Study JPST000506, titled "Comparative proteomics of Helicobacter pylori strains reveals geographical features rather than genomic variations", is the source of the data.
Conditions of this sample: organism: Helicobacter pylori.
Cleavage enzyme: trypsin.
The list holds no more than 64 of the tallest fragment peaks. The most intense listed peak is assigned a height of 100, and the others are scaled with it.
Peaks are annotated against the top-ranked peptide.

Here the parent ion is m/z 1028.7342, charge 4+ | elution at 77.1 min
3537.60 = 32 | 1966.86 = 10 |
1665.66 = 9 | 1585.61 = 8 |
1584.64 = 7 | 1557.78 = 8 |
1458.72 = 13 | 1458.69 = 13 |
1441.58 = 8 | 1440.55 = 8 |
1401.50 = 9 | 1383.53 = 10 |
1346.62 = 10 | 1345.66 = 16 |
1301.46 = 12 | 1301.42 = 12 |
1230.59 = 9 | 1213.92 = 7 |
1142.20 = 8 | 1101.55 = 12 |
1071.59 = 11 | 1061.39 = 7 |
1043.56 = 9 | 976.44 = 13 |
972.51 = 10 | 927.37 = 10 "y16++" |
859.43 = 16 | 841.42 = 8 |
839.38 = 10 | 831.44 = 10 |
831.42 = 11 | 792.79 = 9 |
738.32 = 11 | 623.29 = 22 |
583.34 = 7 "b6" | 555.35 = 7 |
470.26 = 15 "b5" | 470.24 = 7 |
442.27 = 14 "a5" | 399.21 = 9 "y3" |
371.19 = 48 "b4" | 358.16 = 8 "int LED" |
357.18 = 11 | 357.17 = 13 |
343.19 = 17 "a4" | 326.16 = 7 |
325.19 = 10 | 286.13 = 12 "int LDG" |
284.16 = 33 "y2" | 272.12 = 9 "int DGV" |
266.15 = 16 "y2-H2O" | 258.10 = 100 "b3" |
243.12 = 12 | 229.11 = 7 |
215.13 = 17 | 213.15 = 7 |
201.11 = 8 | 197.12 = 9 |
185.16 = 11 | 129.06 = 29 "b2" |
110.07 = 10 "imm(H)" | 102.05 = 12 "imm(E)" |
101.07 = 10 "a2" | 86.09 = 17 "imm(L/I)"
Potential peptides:
- GAEIVLDGVEYMVLELEDILGIVSSGSC[Carbamidomethyl]C[Carbamidomethyl]HTDNHDHK 55%
- something unlisted 45%
Neutral mass: 4110.908 Da